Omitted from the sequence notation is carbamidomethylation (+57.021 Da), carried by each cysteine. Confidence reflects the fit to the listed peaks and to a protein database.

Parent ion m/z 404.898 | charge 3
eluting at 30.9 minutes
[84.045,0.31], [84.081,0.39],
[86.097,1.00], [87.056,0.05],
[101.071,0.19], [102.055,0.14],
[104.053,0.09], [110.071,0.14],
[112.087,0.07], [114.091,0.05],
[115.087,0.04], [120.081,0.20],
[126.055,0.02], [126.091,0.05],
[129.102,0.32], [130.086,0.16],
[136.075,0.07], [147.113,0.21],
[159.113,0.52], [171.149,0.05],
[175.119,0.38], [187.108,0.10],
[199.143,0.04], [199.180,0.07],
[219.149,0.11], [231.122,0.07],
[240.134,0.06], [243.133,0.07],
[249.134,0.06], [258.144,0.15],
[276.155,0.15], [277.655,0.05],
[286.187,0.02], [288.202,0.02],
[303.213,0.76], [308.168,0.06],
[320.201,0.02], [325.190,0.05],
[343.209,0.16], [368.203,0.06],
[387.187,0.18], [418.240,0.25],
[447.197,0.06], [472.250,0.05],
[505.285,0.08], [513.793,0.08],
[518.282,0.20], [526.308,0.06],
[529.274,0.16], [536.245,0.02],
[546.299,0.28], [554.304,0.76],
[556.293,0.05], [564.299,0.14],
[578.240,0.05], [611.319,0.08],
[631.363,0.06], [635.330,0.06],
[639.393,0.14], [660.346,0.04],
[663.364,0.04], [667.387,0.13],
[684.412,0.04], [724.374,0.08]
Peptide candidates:
1. SVRPNLQDKR, 99%
Monoisotopic mass: 1211.6735 Da; Explained intensity: 63%; From protein: Sorbin and SH3 domain-containing protein 2 (Sorbs2, Q3UTJ2); Position in protein: 72-81; Measured neutral mass: 1211.672 Da
Peak identities:
[84.045,0.31] = imm. Q-NH3, [84.081,0.39] = imm. K-NH3,
[86.097,1.00] = imm. L/I, [87.056,0.05] = imm. N,
[101.071,0.19] = imm. Q, [102.055,0.14] = unassigned,
[104.053,0.09] = unassigned, [110.071,0.14] = unassigned,
[112.087,0.07] = imm. R-NH3, [114.091,0.05] = unassigned,
[115.087,0.04] = unassigned, [120.081,0.20] = unassigned,
[126.055,0.02] = unassigned, [126.091,0.05] = unassigned,
[129.102,0.32] = unassigned, [130.086,0.16] = unassigned,
[136.075,0.07] = unassigned, [147.113,0.21] = unassigned,
[159.113,0.52] = a2, [171.149,0.05] = unassigned,
[175.119,0.38] = y1, [187.108,0.10] = b2,
[199.143,0.04] = unassigned, [199.180,0.07] = unassigned,
[219.149,0.11] = unassigned, [231.122,0.07] = unassigned,
[240.134,0.06] = unassigned, [243.133,0.07] = unassigned,
[249.134,0.06] = unassigned, [258.144,0.15] = unassigned,
[276.155,0.15] = unassigned, [277.655,0.05] = b5++,
[286.187,0.02] = y2-NH3, [288.202,0.02] = unassigned,
[303.213,0.76] = y2, [308.168,0.06] = unassigned,
[320.201,0.02] = unassigned, [325.190,0.05] = b6-H2O++,
[343.209,0.16] = b3, [368.203,0.06] = int. RPN,
[387.187,0.18] = unassigned, [418.240,0.25] = y3,
[447.197,0.06] = unassigned, [472.250,0.05] = unassigned,
[505.285,0.08] = y8-NH3++, [513.793,0.08] = y8++,
[518.282,0.20] = unassigned, [526.308,0.06] = a5,
[529.274,0.16] = y4-NH3, [536.245,0.02] = unassigned,
[546.299,0.28] = y4, [554.304,0.76] = b5,
[556.293,0.05] = unassigned, [564.299,0.14] = unassigned,
[578.240,0.05] = unassigned, [611.319,0.08] = unassigned,
[631.363,0.06] = unassigned, [635.330,0.06] = unassigned,
[639.393,0.14] = a6, [660.346,0.04] = unassigned,
[663.364,0.04] = unassigned, [667.387,0.13] = b6,
[684.412,0.04] = unassigned, [724.374,0.08] = unassigned

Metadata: The material is from Mus musculus. Recorded for this sample: material: whole brain lysate immunoprecipitate; treatment: anti-Gαo IP, GDP; dose: 100 µM nucleotide; extract: gel plug in-gel tryptic digest. The protease here was trypsin. Note that the instrument was Q Exactive Plus.